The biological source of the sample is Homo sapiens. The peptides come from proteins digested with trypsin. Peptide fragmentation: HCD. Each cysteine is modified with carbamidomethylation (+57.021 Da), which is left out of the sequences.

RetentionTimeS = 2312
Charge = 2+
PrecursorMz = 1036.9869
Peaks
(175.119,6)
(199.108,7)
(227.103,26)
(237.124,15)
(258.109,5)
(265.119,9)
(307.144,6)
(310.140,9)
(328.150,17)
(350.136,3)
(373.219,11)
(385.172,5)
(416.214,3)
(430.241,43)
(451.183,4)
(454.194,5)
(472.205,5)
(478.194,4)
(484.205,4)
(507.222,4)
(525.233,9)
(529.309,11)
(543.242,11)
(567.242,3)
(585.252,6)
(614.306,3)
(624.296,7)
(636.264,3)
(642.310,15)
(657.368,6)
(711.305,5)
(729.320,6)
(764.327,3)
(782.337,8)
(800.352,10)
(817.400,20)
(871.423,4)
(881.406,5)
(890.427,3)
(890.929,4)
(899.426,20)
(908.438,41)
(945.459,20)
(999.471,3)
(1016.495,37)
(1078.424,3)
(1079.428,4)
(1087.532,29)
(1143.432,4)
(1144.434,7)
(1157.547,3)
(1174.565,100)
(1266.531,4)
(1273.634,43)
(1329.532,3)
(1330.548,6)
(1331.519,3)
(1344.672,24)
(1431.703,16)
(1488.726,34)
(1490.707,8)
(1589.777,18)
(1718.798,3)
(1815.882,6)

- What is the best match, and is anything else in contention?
  GAEPETGSAVSAAQCQVGPTR
Confidence in the match: 99%

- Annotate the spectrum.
  * 175.119 = y1
* 199.108 = internal PT
* 227.103 = internal EP
* 258.109 = b3
* 310.140 = internal PET-H2O
* 328.150 = internal PET
* 373.219 = y3
* 385.172 = internal PETG
* 430.241 = y4
* 472.205 = internal PETGS
* 484.205 = b5
* 529.309 = y5
* 543.242 = internal PETGSA
* 567.242 = b6-H2O
* 585.252 = b6
* 657.368 = y6
* 782.337 = b9-H2O
* 817.400 = y7
* 881.406 = b10-H2O
* 908.438 = y18++
* 945.459 = y8
* 999.471 = y9-NH3
* 1016.495 = y9
* 1087.532 = y10
* 1157.547 = y11-NH3
* 1174.565 = y11
* 1273.634 = y12
* 1344.672 = y13
* 1431.703 = y14
* 1488.726 = y15
* 1589.777 = y16
* 1815.882 = y18